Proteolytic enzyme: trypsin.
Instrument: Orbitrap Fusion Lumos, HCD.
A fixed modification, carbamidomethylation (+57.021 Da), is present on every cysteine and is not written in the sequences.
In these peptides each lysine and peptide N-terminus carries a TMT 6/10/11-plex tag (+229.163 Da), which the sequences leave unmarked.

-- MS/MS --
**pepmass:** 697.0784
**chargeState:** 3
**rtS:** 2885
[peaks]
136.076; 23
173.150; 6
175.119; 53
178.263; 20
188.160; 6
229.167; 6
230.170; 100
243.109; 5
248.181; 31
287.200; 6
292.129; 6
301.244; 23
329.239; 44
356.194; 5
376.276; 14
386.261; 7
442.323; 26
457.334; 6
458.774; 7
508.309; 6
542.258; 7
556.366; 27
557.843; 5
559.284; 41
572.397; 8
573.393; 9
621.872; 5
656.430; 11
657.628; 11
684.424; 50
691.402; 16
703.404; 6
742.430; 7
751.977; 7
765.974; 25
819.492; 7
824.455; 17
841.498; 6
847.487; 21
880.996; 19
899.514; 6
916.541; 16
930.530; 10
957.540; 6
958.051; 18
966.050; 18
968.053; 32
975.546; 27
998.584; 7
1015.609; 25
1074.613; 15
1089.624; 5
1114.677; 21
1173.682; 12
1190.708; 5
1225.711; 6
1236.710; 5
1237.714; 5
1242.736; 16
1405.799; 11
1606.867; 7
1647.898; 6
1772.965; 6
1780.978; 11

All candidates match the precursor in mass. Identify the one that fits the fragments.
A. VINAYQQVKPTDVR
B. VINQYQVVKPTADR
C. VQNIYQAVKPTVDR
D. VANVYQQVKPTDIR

Answer: B
In terms of matched b and y ions, the counts are 8 for A, 25 for B, 13 for C and 4 for D.

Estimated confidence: secure
Annotation:
- cleaved tag, 230.17
- y1, 175.12
- b4, 684.42
- b1, 329.24
- y5, 559.28
- b6, 975.55
- b3, 556.37
- b2, 442.32
- b9++, 765.97
- y7, 1015.61
- a1, 301.24
- Imm-Y, 136.08
- y8, 1114.68
- b5, 847.49
- y13++, 881.00
- b13++, 958.05
- y12++, 824.46
- y9, 1242.74
- y6, 916.54
- precursor-NH3+++, 691.40
- b7, 1074.61
- b8, 1173.68
- y10, 1405.80
- a4, 656.43
- a5, 819.49
- y7-NH3, 998.58
- y5-NH3, 542.26
- y6++, 458.77
- y7++, 508.31
- y9-NH3, 1225.71
- y6-NH3, 899.51
- internal QY, 292.13
- b6-H2O, 957.54
- y12, 1647.90
- internal VK, 457.33
- y10++, 703.40
- y8++, 557.84
- internal NQ, 243.11
- y9++, 621.87
- internal INQ, 356.19